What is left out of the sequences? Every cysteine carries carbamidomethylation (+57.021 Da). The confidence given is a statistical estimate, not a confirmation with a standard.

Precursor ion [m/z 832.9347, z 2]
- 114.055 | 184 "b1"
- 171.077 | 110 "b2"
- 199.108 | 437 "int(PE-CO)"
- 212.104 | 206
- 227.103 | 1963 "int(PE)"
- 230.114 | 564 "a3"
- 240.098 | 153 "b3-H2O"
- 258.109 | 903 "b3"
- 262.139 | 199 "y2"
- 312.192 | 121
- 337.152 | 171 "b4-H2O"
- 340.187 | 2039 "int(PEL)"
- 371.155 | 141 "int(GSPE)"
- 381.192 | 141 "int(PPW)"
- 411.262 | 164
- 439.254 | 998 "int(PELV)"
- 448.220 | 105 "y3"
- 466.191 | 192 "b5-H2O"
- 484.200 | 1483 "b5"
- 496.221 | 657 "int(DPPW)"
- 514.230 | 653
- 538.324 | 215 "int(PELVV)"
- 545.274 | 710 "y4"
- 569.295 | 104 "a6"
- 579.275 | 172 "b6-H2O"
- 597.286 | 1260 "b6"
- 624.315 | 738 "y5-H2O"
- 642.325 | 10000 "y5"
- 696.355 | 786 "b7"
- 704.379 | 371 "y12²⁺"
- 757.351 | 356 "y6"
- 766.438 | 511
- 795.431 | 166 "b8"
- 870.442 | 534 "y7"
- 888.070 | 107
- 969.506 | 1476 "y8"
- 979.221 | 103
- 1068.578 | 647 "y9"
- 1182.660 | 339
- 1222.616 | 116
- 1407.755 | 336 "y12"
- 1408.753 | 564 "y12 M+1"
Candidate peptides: {"[+42.0106]-AGSPELVVLDPPWDK": 0.99}
Modifications: acetylation on the N-terminus
Molecular formula: C77H117N17O24
Explained intensity: 93%
Protein's organism: Homo sapiens
Measured neutral mass: 1663.855 Da

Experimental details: The sample was obtained from Homo sapiens. The digest was prepared with trypsin. The experiment used HCD for fragmentation.